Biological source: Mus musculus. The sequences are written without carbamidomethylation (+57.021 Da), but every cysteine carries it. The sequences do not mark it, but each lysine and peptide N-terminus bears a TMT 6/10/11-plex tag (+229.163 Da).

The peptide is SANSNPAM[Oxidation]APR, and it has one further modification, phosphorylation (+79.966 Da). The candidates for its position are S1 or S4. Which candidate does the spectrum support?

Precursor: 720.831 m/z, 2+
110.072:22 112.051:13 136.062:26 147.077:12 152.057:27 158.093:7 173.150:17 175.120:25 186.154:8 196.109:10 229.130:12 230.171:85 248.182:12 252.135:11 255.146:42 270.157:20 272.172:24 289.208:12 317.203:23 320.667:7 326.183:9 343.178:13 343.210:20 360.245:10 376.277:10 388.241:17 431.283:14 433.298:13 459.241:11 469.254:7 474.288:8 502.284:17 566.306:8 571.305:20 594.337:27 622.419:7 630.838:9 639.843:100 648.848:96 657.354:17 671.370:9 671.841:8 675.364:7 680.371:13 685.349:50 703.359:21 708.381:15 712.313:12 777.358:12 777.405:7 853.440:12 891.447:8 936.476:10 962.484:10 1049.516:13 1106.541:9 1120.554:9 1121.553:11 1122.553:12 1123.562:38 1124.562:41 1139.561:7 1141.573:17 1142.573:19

The site is S4, and the peptide is written SANS[Phospho]NPAM[Oxidation]APR. S4 fits b1 at 317.203, b2 at 388.241 and b3 at 502.284; the alternative, S1, fails to.

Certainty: 0.99
Fragment ions:
  175.120 y1 +R
  272.172 y2 +P
  343.210 y3 +A
  317.203 b1 +S
  388.241 b2 +A
  502.284 b3 +N
  158.093 y1-17
  255.146 y2-17
  326.183 y3-17
  594.337 y6-64
  708.381 y7-64
  571.305 b4-98
  685.349 b5-98
  853.440 b7-98
  289.208 a1
  360.245 a2
  474.288 a3
  671.841 prec-98^2
  712.313 prec-17^2
  230.171 whole tag